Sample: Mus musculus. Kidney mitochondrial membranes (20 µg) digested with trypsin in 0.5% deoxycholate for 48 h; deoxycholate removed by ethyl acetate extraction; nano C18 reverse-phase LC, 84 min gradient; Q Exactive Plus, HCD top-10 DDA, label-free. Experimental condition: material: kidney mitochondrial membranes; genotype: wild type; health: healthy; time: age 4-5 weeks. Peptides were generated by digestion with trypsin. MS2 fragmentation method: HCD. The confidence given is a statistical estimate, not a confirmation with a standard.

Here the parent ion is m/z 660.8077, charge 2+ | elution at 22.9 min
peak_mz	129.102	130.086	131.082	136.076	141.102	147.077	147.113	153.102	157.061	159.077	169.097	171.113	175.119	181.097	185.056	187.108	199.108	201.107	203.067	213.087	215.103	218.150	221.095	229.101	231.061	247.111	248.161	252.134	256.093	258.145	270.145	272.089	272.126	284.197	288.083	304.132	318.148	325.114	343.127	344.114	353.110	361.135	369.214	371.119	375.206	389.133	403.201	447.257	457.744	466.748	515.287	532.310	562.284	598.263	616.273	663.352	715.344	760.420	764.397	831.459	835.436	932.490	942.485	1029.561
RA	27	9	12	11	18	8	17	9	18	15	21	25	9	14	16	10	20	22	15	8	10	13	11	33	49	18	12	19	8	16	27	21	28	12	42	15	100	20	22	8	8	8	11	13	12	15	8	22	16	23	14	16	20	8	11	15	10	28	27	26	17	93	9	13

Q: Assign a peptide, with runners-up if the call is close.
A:
1) DDGTPATMSQVAK: confident

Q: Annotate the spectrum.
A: 129.102 y1-18, 130.086 y1-17, 147.113 y1, 203.067 a2, 218.150 y2, 231.061 b2, 252.134 internal TPA-18, 270.145 internal TPA, 288.083 b3, 304.132 internal ATM, 361.135 a4, 371.119 b4-18, 389.133 b4, 457.744 y9-18^2, 466.748 y9^2, 515.287 y5-17, 532.310 y5, 616.273 internal PATMSQ, 663.352 y6, 764.397 y7, 835.436 y8, 932.490 y9

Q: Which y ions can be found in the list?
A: y1, y2, y5, y6, y7, y8 and y9.